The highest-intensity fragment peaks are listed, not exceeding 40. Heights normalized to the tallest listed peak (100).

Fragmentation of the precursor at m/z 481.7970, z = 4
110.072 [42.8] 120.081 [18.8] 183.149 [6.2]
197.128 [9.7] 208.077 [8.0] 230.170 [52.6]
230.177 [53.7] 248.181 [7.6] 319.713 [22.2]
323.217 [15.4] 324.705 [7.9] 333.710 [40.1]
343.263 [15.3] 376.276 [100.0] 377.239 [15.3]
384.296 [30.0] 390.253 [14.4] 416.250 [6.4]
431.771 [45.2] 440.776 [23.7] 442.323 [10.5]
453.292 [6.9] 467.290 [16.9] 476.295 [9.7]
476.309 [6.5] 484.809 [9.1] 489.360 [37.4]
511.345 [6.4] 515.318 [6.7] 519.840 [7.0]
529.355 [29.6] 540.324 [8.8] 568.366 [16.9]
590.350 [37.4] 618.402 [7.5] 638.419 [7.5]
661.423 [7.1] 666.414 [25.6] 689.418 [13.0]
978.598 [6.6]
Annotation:
| m/z | ion |
|---|---|
| 376.276 | y1 |
| 489.360 | y2 |
| 618.402 | y3 |
| 442.323 | b2 |
| 529.355 | b3 |
| 666.414 | b4 |
| 333.710 | b4^2 |
| 390.253 | b5^2 |
| 440.776 | b6^2 |
| 476.295 | b7^2 |
| 540.324 | b8^2 |
| 511.345 | b3-H2O |
| 324.705 | b4-H2O^2 |
| 431.771 | b6-H2O^2 |
| 467.290 | b7-H2O^2 |
| 638.419 | a4 |
| 110.072 | imm H |
| 230.170 | cleaved tag |
Best candidate: [+229.1629]-LVSHLTAQLNELK[+229.1629]
Confidence: confident
Next best: none found
Formula: C81[13C]8H152N20[15N]2O24
Calculated mass: 1923.1559 Da
Precursor mass error: +1.6 ppm
Share of listed intensity explained: 60%
Source protein: Inositol 1,4,5-trisphosphate-gated calcium channel ITPR3 (ITPR3, Q14573)
Protein positions: 2635-2647
Organism: Homo sapiens
Neutral mass: 1923.159 Da

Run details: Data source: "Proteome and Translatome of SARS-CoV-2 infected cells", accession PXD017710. Species: Homo sapiens. Experimental condition: run type: fraction series; material: cells; fraction: 8. Protease used: trypsin. Acquired on Q Exactive HF with HCD.